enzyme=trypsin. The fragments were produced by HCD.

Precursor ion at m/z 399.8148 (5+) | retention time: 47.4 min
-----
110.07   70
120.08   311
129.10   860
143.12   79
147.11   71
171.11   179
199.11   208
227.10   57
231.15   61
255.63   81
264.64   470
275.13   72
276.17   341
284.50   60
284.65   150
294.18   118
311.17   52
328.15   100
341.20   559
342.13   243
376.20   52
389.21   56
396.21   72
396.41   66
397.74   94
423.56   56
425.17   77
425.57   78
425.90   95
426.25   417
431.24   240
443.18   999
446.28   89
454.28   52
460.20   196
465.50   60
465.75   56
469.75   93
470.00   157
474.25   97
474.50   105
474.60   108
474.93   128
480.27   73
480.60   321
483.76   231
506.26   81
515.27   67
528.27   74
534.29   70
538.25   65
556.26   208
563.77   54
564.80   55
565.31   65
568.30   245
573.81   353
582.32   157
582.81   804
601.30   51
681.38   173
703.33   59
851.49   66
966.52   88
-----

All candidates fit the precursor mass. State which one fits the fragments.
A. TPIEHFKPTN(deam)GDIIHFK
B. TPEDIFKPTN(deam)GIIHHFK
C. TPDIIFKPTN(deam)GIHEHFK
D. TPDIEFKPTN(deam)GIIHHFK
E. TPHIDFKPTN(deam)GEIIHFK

The answer is B.

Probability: 99%
Interpreted peaks: Imm-H 110.07 | Imm-F 120.08 | y(1)-H2O 129.10 | y(1) 147.11 | a(2) 171.11 | b(2) 199.11 | internal PE 227.10 | internal HH 275.13 | y(2)-H2O 276.17 | y(7) 3+ 284.50 | y(4) 2+ 284.65 | y(2) 294.18 | b(3) 328.15 | y(5) 2+ 341.20 | internal PED 342.13 | parent-H2O 5+ 396.21 | parent-H2O 5+ 13C 396.41 | y(6) 2+ 397.74 | b(4)-H2O 425.17 | y(7) 2+ 426.25 | y(3) 431.24 | b(4) 443.18 | y(12) 3+ 480.60 | y(8) 2+ 483.76 | b(9)-H2O 2+ 506.26 | b(9) 2+ 515.27 | a(5) 528.27 | y(9) 2+ 534.29 | b(5)-H2O 538.25 | b(5) 556.26 | b(10)-H2O 2+ 563.77 | y(4) 568.30 | y(10)-H2O 2+ 573.81 | y(10) 2+ 582.81 | b(11) 2+ 601.30 | y(5) 681.38 | b(6) 703.33 | y(7) 851.49 | y(8) 966.52